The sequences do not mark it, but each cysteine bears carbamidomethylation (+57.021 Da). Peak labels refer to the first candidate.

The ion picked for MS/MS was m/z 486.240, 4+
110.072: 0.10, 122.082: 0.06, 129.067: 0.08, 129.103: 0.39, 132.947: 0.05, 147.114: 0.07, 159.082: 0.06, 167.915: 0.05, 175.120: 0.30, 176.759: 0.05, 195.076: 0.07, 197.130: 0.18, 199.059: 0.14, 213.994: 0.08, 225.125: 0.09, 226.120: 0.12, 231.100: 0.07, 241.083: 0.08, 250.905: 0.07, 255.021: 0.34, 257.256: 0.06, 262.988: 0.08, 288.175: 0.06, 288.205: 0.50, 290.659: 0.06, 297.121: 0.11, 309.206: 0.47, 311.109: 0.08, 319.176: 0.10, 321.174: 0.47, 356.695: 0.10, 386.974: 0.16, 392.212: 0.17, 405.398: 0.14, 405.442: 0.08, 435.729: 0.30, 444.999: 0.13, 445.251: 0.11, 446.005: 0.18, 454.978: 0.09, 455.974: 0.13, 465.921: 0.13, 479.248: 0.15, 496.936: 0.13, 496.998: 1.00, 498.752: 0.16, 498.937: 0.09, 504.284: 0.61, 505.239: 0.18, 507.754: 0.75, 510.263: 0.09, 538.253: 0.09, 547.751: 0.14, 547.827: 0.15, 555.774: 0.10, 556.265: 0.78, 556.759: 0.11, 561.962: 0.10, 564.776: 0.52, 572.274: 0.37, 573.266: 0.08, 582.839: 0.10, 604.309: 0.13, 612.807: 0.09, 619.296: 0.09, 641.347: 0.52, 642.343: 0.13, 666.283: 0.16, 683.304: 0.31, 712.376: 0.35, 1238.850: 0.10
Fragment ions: y1 +R at 175.12, y2 +I at 288.21, y4 +SE at 504.28, y5 +H at 641.35, y5^2+ at 321.17, y6 +A at 712.38, y6^2+ at 356.70, y7^2+ +A at 392.21, y8^2+ +S at 435.73, y9^2+ +S at 479.25, y10^2+ +G at 507.75, y11^2+ +N at 564.78, y17^3+ at 604.31, y10-H2O^2+ at 498.75, y11-H2O^2+ at 555.77, y12-NH3^2+ at 612.81, b5-NH3 at 556.27, immonium H at 110.07
Putative peptide: MVREGQLNGSSAAHSEIR
Certainty: 90%
Competing matches: n/a
Mods: none | Protein match: Protein FAM118B (FAM118B, Q9BPY3) | Residues: 330-347 | Taxon: Homo sapiens

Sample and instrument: Organism: Homo sapiens. Peptides were fragmented with HCD.